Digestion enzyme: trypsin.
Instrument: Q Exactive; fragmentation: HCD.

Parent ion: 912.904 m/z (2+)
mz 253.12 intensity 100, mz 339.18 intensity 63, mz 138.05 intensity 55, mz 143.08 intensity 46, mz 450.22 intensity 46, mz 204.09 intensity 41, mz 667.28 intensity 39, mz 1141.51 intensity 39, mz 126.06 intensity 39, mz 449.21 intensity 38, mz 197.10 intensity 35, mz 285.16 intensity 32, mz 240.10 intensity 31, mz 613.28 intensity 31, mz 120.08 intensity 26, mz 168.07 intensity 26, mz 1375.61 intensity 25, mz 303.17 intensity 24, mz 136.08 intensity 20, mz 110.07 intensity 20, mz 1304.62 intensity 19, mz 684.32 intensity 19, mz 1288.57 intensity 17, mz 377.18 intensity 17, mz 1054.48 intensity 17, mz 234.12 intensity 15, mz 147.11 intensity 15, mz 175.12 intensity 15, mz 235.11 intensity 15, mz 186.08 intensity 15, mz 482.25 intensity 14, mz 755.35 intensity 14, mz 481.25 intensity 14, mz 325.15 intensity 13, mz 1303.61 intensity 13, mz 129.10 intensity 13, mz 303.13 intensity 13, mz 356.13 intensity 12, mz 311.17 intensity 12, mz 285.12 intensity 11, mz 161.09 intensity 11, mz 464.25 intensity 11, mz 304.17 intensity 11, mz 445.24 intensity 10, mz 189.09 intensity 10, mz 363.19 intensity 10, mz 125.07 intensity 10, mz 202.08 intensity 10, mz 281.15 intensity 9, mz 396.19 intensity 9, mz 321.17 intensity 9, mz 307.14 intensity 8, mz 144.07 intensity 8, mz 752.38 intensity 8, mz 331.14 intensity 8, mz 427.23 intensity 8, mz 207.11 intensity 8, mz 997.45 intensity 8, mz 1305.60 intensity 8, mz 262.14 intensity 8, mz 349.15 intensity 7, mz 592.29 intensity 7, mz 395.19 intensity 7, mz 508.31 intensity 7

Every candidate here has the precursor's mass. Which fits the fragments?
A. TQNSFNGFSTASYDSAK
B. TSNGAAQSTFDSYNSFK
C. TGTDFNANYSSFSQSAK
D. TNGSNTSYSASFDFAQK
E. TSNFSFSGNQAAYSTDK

E = TSNFSFSGNQAAYSTDK. Ion matches (b and y): 1 for A, 3 for B, 2 for C, 1 for D and 14 for E.

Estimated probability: 0.99
Matched peaks: 147.11 -> y1 +K, 262.14 -> y2 +D, 363.19 -> y3 +T, 450.22 -> y4 +S, 613.28 -> y5 +Y, 684.32 -> y6 +A, 755.35 -> y7 +A, 997.45 -> y9 +NQ, 1054.48 -> y10 +G, 1288.57 -> y12 +FS, 189.09 -> b2 +TS, 303.13 -> b3 +N, 1141.51 -> b11, 1375.61 -> b13 +AY, 129.10 -> y1-H2O, 285.12 -> b3-H2O, 667.28 -> b6-NH3, 161.09 -> a2, 331.14 -> internal SNF-H2O, 349.15 -> internal SNF, 120.08 -> F immonium, 136.08 -> Y immonium